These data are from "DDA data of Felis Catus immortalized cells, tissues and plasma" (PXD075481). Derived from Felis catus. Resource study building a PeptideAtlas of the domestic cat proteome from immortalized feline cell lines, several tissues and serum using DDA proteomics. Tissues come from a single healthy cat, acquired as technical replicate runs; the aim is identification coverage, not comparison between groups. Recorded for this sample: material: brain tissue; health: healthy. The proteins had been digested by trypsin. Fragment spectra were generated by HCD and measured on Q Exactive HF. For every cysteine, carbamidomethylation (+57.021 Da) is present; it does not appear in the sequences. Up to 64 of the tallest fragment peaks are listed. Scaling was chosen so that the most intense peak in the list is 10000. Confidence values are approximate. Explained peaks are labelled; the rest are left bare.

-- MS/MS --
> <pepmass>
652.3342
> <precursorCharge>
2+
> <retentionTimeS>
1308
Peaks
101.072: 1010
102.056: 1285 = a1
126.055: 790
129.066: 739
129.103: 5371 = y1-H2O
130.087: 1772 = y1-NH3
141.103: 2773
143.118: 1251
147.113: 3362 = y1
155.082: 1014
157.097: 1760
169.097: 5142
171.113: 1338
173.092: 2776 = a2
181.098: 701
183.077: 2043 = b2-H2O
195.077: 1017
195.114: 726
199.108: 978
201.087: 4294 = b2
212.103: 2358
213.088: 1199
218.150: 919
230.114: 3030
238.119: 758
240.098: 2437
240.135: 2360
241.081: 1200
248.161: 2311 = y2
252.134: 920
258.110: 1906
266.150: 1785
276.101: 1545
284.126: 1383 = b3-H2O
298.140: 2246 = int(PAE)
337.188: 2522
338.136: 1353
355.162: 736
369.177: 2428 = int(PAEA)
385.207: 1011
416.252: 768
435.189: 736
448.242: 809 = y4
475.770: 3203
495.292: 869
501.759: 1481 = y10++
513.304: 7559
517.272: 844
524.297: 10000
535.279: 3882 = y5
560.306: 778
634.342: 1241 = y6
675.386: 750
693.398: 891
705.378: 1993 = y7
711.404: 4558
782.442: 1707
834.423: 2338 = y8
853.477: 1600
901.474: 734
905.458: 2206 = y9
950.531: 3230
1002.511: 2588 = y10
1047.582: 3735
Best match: EATPAEAVSAETK
Conf.: good, 90%
Calculated monoisotopic mass: 1302.6303 Da
Share of listed intensity explained: 34%
Cleavages seen: 10 of 12
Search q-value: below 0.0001
Taxon: Felis catus
Neutral mass: 1302.654 Da
Order not fixed by the main ion series: E1-A2, A10-E11
Another precursor seems to contribute: QEPPAAPTPPTAK (2+), giving y2 218.150, b2 258.110, b3 355.162, y4 416.252, y5 513.304, y7 711.404, y8 782.442, y9 853.477, y10 950.531, y11 1047.582